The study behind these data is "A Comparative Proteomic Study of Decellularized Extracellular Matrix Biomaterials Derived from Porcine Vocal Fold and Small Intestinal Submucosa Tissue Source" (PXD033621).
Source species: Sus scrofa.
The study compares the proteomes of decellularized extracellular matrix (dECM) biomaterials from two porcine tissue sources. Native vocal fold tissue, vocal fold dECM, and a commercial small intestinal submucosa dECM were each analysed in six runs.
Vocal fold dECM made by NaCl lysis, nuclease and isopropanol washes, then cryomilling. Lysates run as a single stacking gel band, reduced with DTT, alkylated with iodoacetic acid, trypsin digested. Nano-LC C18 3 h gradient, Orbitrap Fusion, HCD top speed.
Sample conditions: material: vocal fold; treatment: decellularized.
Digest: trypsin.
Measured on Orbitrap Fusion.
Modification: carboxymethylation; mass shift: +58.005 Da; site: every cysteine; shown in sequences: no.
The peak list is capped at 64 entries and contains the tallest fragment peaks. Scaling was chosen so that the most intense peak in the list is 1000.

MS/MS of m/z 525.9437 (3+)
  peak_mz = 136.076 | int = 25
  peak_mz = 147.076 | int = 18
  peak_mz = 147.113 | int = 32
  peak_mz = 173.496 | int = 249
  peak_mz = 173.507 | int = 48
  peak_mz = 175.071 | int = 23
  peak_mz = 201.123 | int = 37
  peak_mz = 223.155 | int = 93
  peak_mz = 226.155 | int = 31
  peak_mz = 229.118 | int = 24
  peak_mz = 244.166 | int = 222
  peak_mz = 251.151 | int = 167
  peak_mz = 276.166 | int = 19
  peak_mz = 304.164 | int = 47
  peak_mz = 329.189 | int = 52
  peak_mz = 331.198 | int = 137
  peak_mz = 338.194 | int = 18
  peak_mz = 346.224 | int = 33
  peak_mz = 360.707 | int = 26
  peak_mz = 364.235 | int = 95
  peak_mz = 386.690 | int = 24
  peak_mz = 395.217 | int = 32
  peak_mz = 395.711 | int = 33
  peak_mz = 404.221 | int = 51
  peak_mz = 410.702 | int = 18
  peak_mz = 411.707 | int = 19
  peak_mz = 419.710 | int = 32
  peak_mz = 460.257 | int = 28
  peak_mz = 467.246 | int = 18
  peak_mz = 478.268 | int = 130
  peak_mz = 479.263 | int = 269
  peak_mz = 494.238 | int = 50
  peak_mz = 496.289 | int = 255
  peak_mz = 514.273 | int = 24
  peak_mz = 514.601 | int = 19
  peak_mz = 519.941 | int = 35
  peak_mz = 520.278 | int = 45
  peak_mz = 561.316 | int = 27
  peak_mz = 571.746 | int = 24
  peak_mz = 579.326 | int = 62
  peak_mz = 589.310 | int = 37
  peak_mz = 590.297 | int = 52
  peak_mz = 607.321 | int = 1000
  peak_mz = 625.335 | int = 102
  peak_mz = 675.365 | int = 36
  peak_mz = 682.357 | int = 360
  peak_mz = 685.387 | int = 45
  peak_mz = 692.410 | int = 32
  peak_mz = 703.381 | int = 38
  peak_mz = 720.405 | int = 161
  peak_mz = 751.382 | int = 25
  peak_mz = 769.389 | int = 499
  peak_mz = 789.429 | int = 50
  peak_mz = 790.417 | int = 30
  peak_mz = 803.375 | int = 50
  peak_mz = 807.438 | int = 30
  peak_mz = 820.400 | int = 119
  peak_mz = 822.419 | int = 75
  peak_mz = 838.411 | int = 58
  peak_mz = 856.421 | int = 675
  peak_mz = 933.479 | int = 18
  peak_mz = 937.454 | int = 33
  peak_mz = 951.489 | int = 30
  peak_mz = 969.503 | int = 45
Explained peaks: y1 at 147.113, y2 at 244.166, y3 at 331.198, y4 at 478.268, y5 at 625.335, y6 at 682.357, y7 at 769.389, y8 at 856.421, y9 at 969.503, b2 at 251.151, b3 at 364.235, b4 at 479.263, b5 at 607.321, b5++ at 304.164, b6 at 720.405, b6++ at 360.707, b7 at 807.438, b7++ at 404.221, b9 at 951.489, y2-H2O at 226.155, y4-H2O at 460.257, y7-H2O at 751.382, y8-H2O at 838.411, y8-H2O++ at 419.710, b3-H2O at 346.224, b5-H2O at 589.310, b5-NH3 at 590.297, b6-NH3 at 703.381, b7-H2O at 789.429, b7-NH3 at 790.417, b7-H2O++ at 395.217, b7-NH3++ at 395.711, b9-H2O at 933.479, b9-H2O++ at 467.246, a2 at 223.155, a5 at 579.326, a6 at 692.410, prec-H2O+++ at 519.941, internal SS-CO at 147.076, internal SS at 175.071, internal LS at 201.123, internal ID at 229.118, prec-H2O+++ iso1 at 520.278
Interpretation: HIIDQLSSGFFSPK
Estimated probability: 0.99
PTMs: none | Monoisotopic mass: 1574.8093 Da | Error: -0.0 ppm | Share of listed intensity explained: 80% | Bond coverage: 12 of 13 | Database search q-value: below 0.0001 | Measured neutral mass: 1574.809 Da